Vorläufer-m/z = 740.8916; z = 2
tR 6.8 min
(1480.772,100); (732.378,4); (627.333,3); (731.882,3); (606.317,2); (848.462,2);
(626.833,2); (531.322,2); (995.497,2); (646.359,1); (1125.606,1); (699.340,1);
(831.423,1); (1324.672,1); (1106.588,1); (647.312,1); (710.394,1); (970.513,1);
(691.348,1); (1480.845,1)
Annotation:
- 646.359: y5+
- 848.462: y7+ +TT
- 626.833: y10++ +QLY
- 691.348: y11++ +E
- 831.423: y7-NH3+
- 1106.588: y9-H2O+
- 731.882: parent-H2O++
- 732.378: parent-NH3++
- 1480.772: parent+
Best hit: VEQLYTTDSIRR
How sure: 0.90
Formula: C63H105N19O22
Theoretical neutral mass: 1479.7682 Da
Matched intensity: 87%
Backbone bonds with an ion: 4 of 11
Protein: HSP70 (HSP110c, Q56DP0)
Location: 449-460
Protein's organism: Plasmodium berghei
Observed mass: 1479.769 Da
Order not shown by the fragments: Q3-Y5, D8-R12

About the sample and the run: The digestion used trypsin.